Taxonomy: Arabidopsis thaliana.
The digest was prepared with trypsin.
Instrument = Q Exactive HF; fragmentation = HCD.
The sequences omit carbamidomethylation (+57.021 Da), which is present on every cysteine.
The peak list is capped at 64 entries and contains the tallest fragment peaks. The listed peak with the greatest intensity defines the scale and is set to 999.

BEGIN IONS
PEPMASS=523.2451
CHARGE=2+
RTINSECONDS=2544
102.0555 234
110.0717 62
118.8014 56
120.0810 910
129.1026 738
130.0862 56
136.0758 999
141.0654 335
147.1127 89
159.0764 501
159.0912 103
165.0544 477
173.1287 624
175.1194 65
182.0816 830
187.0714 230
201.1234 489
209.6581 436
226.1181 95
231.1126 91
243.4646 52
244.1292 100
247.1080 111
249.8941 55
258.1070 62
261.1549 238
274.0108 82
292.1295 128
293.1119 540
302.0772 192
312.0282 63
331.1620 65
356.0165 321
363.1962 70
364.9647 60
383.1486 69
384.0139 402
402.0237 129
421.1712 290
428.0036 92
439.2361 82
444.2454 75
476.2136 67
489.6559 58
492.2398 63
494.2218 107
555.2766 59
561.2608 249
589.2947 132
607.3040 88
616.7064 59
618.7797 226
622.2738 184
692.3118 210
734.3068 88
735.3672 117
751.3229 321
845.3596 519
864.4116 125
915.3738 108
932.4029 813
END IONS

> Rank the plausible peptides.
LSDKYQEY
Confidence: almost certain

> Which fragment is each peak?
y1+ +Y 182.08; y6+ 845.36; y7+ +S 932.40; b2+ +LS 201.12; b4+ +DK 444.25; b5+ +Y 607.30; b6+ +Q 735.37; b7+ +E 864.41; y2-H2O+ 293.11; y3-H2O+ 421.17; y7-NH3+ 915.37; b5-H2O+ 589.29; a2+ 173.13; internal DK 244.13; internal QE 258.11; internal YQ 292.13; internal SDK 331.16; internal SDKY 494.22; E immonium 102.06; Y immonium 136.08